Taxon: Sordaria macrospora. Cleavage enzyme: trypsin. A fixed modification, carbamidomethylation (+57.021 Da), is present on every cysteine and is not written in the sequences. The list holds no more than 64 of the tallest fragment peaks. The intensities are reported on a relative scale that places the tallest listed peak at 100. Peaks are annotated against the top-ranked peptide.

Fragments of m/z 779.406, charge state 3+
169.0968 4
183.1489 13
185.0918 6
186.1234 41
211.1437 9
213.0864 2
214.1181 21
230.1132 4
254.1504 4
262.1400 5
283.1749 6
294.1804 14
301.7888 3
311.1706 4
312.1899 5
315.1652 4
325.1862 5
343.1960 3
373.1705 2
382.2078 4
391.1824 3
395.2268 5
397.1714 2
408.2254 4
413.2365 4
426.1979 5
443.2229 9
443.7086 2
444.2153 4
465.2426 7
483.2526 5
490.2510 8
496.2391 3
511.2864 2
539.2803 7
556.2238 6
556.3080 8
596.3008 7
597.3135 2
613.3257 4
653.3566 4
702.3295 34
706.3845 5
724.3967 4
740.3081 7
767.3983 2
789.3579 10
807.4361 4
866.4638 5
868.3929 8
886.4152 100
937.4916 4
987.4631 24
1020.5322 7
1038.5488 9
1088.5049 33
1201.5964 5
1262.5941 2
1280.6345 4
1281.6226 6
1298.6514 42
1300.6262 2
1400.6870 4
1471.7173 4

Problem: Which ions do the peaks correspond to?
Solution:
y8: 886.42
y12: 1298.65
a2: 186.12
y6: 702.33
y10: 1088.50
y9: 987.46
b2: 214.12
int(TPL-H2O): 294.18
int(PL-CO): 183.15
y7: 789.36
b12: 1038.55
int(PL): 211.14
b5: 443.22
y4: 490.25
y8-H2O: 868.39
b6: 556.31
b7-NH3: 596.30
b12-H2O: 1020.53
b6-NH3: 539.28
int(PDVED): 556.22
y12-NH3: 1281.62
int(PS): 185.09
y11: 1201.60
b10: 866.46
b5-NH3: 426.20
int(LGPG): 325.19
int(TPL): 312.19
y2: 262.14
b7: 613.33
int(TGA): 230.11
y12-H2O: 1280.63
b11: 937.49
int(PGV): 254.15
int(TPLT): 413.24
b3: 315.17
int(GPGV): 311.17
y3: 391.18
int(PSPDV): 496.24
int(TGAL): 343.20
b9: 767.40
y3-H2O: 373.17
int(PSPD): 397.17
y8(2+): 443.71
int(PD): 213.09

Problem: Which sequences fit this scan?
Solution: NVTGALGPGVATPLTTPSPDVEDK [confident]

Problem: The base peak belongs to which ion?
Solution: m/z 886.4152 is y8: the last 8 residues (PSPDVEDK), charge 1+.

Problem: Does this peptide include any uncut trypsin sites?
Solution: The peptide contains none.